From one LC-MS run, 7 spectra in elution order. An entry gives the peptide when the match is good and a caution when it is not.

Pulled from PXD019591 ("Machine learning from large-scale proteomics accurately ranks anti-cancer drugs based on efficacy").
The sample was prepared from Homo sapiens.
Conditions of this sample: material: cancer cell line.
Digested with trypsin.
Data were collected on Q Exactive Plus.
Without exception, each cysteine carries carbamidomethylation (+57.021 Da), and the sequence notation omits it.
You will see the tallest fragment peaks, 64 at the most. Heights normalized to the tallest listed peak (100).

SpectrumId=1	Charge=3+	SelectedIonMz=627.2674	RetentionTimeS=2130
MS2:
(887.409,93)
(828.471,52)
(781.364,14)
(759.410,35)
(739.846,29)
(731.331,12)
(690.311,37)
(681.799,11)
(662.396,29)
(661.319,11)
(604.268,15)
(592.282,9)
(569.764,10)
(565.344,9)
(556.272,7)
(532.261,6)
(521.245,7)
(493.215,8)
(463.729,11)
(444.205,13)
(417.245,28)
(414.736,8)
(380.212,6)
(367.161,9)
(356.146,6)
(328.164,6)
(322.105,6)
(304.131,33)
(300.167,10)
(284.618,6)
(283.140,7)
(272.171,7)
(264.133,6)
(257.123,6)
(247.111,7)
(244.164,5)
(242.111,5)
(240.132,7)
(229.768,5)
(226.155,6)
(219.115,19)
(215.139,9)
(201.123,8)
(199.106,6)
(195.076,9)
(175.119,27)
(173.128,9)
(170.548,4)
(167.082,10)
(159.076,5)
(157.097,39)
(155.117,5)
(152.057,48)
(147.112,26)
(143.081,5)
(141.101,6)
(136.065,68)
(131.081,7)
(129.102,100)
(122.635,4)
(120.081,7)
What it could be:
1. GVM[Oxidation]VTAS[Phospho]HNPEEDNGVK (good)
2. GVM[Oxidation]VT[Phospho]ASHNPEEDNGVK (speculative)
Calculated mass: 1878.7819 Da
Precursor error: -0.8 ppm
Organism: Homo sapiens
Termini: one end was not made by the enzyme
Peak assignments for the first candidate: {"147.112": "y1", "417.245": "y4", "661.319": "y6", "887.409": "y8", "444.205": "y8++", "569.764": "y10++", "157.097": "b2", "304.131": "b3", "604.268": "y11-H3PO4++", "690.311": "y13-H3PO4++", "739.846": "y14-H3PO4++", "240.132": "b3-CH4SO", "781.364": "b8-H3PO4", "129.102": "a2", "173.128": "internal VT-CO", "201.123": "internal VT", "219.115": "internal VM[Oxidation]-CO", "247.111": "internal VM[Oxidation]", "356.146": "internal PEE"}

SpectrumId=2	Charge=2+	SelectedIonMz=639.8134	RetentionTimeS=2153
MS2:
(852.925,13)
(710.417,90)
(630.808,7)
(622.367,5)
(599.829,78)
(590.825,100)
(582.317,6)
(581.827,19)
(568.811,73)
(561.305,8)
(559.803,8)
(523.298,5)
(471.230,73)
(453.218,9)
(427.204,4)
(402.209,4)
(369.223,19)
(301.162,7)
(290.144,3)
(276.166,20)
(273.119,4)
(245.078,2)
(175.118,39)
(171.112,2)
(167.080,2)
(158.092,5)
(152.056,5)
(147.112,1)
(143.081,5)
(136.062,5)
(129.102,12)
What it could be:
1. SGRTS[Phospho]PPLLDR (firm)
Calculated mass: 1277.6129 Da
Precursor error: -0.5 ppm
Organism: Homo sapiens
Termini: one end was not made by the enzyme
Peak assignments: {"175.118": "y1", "290.144": "y2", "710.417": "y6", "301.162": "b3", "402.209": "b4", "158.092": "y1-NH3", "273.119": "y2-NH3", "471.230": "b5-H3PO4", "590.825": "p-H3PO4++", "630.808": "p-H2O++"}

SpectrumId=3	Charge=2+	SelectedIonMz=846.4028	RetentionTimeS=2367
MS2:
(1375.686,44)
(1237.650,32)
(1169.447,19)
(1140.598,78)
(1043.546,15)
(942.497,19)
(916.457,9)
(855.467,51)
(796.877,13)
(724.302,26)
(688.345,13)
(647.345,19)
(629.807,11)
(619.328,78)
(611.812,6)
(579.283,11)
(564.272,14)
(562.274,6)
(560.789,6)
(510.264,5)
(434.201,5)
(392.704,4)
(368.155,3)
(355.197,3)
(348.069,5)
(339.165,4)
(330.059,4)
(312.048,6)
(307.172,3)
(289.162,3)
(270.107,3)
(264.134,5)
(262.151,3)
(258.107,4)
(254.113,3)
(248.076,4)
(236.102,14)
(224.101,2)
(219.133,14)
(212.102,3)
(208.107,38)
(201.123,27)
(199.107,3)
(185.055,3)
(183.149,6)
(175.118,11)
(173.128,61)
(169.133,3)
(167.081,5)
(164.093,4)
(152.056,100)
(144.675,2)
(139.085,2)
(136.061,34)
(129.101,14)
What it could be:
1. TVSS[Phospho]PPTSPRPGSAATV (tentative)
2. TVS[Phospho]SPPTSPRPGSAATV (speculative)
3. T[Phospho]VSSPPTSPRPGSAATV (speculative)
Organism: Homo sapiens
Peak assignments for the first candidate: {"219.133": "y2", "855.467": "y9", "942.497": "y10", "1043.546": "y11", "1140.598": "y12", "1237.650": "y13", "619.328": "y13++", "201.123": "b2", "1375.686": "b15-H3PO4", "688.345": "b15-H3PO4++", "173.128": "a2", "199.107": "internal PT"}

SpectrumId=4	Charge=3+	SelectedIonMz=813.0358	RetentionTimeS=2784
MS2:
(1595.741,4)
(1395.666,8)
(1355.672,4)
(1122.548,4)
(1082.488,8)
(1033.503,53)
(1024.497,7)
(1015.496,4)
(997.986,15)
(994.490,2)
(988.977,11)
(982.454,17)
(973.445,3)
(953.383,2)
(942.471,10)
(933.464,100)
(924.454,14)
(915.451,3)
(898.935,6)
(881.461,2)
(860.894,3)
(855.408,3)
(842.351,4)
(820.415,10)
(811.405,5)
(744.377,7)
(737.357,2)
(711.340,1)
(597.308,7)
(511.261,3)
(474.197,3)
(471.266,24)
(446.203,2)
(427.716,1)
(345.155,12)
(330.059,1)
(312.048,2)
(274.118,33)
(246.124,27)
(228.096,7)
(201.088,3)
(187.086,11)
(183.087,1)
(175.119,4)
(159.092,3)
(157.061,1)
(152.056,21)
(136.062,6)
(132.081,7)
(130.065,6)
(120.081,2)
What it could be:
1. SWAEPEQRPEASVQFGS[Phospho]PQAR (good)
Calculated mass: 2436.0860 Da
Precursor error: -0.2 ppm
Organism: Homo sapiens
Termini: one end was not made by the enzyme
Peak assignments: {"175.119": "y1", "471.266": "y4", "842.351": "y7", "982.454": "y17++", "1082.488": "y19++", "274.118": "b2", "345.155": "b3", "474.197": "b4", "1595.741": "b14", "597.308": "y6-H3PO4", "744.377": "y7-H3PO4", "953.383": "y8-NH3", "1355.672": "y13-H3PO4", "820.415": "y15-H3PO4++", "860.894": "y15-NH3++", "933.464": "y17-H3PO4++", "973.445": "y17-H2O++", "997.986": "y18-H3PO4++", "1033.503": "y19-H3PO4++", "246.124": "a2", "446.203": "a4", "201.088": "internal AE", "511.261": "internal PEQR", "737.357": "internal PEQRPE", "120.081": "immonium F", "159.092": "immonium W"}

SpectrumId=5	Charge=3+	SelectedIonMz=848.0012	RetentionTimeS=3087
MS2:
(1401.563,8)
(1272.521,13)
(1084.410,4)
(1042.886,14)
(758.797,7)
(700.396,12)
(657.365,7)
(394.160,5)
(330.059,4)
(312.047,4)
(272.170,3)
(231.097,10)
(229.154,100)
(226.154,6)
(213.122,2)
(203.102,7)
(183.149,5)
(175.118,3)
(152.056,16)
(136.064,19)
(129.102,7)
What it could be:
1. SCFHSHMNTAVEDAS[Phospho]DDESIPI (speculative)
2. SCFHSHMNTAVEDASDDES[Phospho]IPI (speculative)
Peak assignments for the first candidate: {"229.154": "y2", "1272.521": "b11", "1401.563": "b12", "758.797": "b13++", "1084.410": "b9-H2O"}

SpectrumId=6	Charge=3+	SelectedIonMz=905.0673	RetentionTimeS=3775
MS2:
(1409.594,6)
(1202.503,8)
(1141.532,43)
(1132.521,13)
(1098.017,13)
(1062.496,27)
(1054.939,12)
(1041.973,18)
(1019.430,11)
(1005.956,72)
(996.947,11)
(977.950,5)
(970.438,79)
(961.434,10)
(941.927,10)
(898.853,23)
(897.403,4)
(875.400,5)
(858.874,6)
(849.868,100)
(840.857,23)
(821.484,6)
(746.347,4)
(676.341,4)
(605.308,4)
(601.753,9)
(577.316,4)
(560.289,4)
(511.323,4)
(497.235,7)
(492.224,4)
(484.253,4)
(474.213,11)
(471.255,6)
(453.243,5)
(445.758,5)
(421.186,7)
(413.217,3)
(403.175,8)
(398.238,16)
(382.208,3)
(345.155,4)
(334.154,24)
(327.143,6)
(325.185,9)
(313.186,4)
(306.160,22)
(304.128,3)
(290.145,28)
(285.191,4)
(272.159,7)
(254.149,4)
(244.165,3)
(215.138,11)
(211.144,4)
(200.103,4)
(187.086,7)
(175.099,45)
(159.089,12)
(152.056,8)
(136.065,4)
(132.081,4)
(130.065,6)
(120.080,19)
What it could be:
1. FWSALAGAIPLNGDS[Phospho]EEEANRDDR (good)
Calculated mass: 2712.1817 Da
Precursor error: -0.6 ppm
Organism: Homo sapiens
Termini: one end was not made by the enzyme
Peak assignments: {"290.145": "y2", "746.347": "y6", "875.400": "y7", "898.853": "y15++", "1019.430": "y18++", "1054.939": "y19++", "334.154": "b2", "421.186": "b3", "492.224": "b4", "605.308": "b5", "676.341": "b6", "1202.503": "y10-H3PO4", "601.753": "y10-H3PO4++", "849.868": "y15-H3PO4++", "941.927": "y17-H3PO4++", "970.438": "y18-H3PO4++", "1005.956": "y19-H3PO4++", "1062.496": "y20-H3PO4++", "1098.017": "y21-H3PO4++", "1141.532": "y22-H3PO4++", "403.175": "b3-H2O", "474.213": "b4-H2O", "306.160": "a2", "577.316": "a5", "200.103": "internal AGA", "211.144": "internal IP", "254.149": "internal SAL-H2O", "272.159": "internal SAL", "313.186": "internal ALAG", "325.185": "internal PLN", "327.143": "internal WSA-H2O", "345.155": "internal WSA", "382.208": "internal PLNG", "497.235": "internal PLNGD", "120.080": "immonium F", "159.089": "immonium W"}

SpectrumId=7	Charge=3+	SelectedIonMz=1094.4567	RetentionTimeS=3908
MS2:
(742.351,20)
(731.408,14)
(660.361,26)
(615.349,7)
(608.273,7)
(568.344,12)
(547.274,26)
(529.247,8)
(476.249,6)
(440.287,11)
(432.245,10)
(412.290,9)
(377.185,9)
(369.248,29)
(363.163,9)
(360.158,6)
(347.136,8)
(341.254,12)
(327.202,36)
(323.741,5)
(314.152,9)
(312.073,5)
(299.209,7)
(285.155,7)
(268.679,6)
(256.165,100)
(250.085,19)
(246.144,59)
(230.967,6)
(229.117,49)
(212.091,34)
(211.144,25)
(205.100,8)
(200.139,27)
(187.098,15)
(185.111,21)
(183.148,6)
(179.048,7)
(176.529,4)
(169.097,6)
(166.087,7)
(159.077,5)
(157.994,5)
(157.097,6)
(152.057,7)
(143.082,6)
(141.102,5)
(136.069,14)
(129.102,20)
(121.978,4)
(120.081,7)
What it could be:
1. AALLAQYADVTDEEDEADEKDDS[Phospho]GATTMNI (tentative)
2. AALLAQYADVT[Phospho]DEEDEADEKDDSGATTMNI (speculative)
3. AALLAQYADVTDEEDEADEKDDSGAT[Phospho]TMNI (speculative)
Organism: Homo sapiens
Peak assignments for the first candidate: {"246.144": "y2", "377.185": "y3", "143.082": "b2", "256.165": "b3", "369.248": "b4", "440.287": "b5", "568.344": "b6", "731.408": "b7", "229.117": "y2-NH3", "360.158": "y3-NH3", "341.254": "a4", "412.290": "a5", "347.136": "internal TMN", "363.163": "internal AQY", "476.249": "internal LAQY"}